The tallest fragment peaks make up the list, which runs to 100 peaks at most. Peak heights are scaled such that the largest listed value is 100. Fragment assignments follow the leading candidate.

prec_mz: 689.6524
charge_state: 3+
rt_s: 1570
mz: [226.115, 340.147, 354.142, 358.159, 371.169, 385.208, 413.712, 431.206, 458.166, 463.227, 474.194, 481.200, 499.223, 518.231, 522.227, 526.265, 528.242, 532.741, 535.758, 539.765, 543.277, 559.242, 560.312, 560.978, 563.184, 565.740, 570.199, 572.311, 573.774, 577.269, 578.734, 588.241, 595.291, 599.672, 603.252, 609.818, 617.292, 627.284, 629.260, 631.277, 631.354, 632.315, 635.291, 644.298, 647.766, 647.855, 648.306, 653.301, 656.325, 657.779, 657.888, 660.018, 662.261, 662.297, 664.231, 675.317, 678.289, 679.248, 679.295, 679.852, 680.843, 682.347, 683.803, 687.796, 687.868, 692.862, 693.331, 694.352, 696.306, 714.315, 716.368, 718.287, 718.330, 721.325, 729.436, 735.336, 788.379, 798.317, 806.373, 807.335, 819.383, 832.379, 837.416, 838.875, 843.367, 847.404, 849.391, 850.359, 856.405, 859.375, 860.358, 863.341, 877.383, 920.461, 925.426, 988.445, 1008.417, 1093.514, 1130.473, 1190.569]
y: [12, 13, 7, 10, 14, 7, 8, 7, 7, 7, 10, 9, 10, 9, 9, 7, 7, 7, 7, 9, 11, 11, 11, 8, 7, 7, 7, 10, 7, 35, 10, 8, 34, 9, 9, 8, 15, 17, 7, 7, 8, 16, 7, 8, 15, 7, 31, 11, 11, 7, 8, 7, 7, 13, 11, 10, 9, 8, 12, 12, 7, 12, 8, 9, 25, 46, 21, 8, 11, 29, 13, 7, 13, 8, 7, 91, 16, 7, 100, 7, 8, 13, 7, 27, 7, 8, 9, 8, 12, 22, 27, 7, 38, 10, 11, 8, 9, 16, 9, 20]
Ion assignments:
- 354.14: b(3)-NH3
- 371.17: b(3)
- 385.21: internal PSSL
- 463.23: y(4)
- 499.22: b(4)
- 543.28: internal PSSLAS
- 577.27: y(5)
- 627.28: b(5)
- 631.28: y(6)-NH3
- 648.31: y(6)
- 696.31: b(6)-H2O
- 714.32: b(6)
- 735.34: y(7)
- 806.37: y(8)
- 859.38: b(7)-H2O
- 860.36: b(7)-NH3
- 877.38: b(7)
- 1093.51: y(11)
- 1130.47: b(10)-H2O
- 1190.57: y(12)
Proposed peptide: NQQQQSYPSSLASANSSNR
Match confidence: 99%
Calculated monoisotopic mass: 2065.9413 Da; Neutral mass: 2065.935 Da; Order not shown by the fragments: N1-Q3, S9-L11, S16-R19

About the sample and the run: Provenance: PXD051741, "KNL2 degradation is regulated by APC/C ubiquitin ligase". In terms of species, the sample is from Arabidopsis thaliana. Conditions of this sample: extract: IgG bead affinity purification, in-gel tryptic digest. Digestion protease: trypsin. The data come from maXis.